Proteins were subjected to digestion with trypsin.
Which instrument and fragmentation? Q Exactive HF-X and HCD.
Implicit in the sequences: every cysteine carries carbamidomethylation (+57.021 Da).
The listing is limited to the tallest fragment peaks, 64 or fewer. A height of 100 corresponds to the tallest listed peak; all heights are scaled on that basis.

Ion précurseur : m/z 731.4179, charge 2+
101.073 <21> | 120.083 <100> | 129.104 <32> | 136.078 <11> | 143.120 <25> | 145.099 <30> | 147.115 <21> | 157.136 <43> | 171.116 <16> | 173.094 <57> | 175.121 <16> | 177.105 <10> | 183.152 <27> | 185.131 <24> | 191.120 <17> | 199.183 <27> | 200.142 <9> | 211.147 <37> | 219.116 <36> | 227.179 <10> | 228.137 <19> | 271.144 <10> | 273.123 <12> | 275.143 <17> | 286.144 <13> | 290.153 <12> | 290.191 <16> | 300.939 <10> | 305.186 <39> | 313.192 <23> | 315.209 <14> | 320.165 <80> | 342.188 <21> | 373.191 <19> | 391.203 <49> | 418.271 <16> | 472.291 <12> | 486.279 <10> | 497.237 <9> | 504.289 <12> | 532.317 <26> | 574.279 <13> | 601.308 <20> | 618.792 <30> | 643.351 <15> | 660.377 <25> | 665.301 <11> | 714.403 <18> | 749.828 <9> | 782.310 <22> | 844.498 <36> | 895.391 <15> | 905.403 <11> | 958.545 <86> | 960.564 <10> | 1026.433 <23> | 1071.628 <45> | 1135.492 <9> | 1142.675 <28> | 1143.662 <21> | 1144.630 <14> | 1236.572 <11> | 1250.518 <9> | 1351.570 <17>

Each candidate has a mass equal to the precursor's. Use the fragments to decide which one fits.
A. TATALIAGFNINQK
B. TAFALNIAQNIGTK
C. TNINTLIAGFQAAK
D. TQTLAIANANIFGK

B (TAFALNIAQNIGTK). Matched ions (b and y): 2 for A, 13 for B, 1 for C and 1 for D.

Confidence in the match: 0.99
Matched peaks: y1 147.115; y3 305.186; y4 418.271; y5 532.317; y6 660.377; y8 844.498; y9 958.545; y10 1071.628; y11 1142.675; b2 173.094; b3 320.165; b4 391.203; b5 504.289; y1-H2O 129.104; y6-NH3 643.351; b4-H2O 373.191; b5-H2O 486.279; b6-NH3 601.308; a2 145.099; IG-CO internal 143.120; AL-CO internal 157.136; IG internal 171.116; AL internal 185.131; AF-CO internal 191.120; LN-CO internal 200.142; AF internal 219.116; LN internal 228.137; AFA internal 290.153; IAQ internal 313.192; imm(Q) 101.073; imm(F) 120.083